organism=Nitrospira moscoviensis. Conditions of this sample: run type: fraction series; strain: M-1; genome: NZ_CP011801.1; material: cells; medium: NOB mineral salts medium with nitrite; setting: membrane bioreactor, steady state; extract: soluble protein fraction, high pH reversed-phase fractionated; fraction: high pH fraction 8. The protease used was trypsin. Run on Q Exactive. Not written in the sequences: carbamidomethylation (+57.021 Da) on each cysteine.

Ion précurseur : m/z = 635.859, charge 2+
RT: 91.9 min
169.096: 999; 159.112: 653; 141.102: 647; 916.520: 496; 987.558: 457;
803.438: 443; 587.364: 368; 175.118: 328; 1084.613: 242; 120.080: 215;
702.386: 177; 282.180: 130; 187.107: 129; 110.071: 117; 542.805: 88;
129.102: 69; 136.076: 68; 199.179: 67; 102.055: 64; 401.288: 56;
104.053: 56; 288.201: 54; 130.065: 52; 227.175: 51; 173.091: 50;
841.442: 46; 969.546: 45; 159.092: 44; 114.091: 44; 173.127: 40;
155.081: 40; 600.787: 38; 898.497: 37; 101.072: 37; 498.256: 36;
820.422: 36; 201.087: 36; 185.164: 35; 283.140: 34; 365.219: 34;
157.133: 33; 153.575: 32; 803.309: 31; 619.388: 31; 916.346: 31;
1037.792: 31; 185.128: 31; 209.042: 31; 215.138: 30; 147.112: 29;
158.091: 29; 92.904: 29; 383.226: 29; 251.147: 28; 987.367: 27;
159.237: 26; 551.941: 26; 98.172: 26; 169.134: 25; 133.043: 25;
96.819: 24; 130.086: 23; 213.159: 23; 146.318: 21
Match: SVPALTDWLLR
Posterior probability: 0.99
Theoretical neutral mass: 1269.7081 Da | Matched intensity: 68% | Bond coverage: 9 of 10 | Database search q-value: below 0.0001 | Protein: Multidrug efflux system protein (NITMOv2_0022, A0A0K2G680) | Organism: Nitrospira moscoviensis | Precursor neutral mass: 1269.703 Da | Stretches of unproven order: S1-V2
Peak identities:
- AL-CO internal, 157.133
- y1-NH3, 158.091
- imm(W), 159.092
- a2, 159.112
- b2-H2O, 169.096
- y1, 175.118
- AL internal, 185.128
- b2, 187.107
- LL-CO internal, 199.179
- LT internal, 215.138
- LL internal, 227.175
- PAL internal, 282.180
- y2, 288.201
- PALT internal, 383.226
- y3, 401.288
- PALTD internal, 498.256
- y9^2+, 542.805
- y4, 587.364
- y5, 702.386
- y6, 803.438
- y7, 916.520
- y8-H2O, 969.546
- y8, 987.558
- y9, 1084.613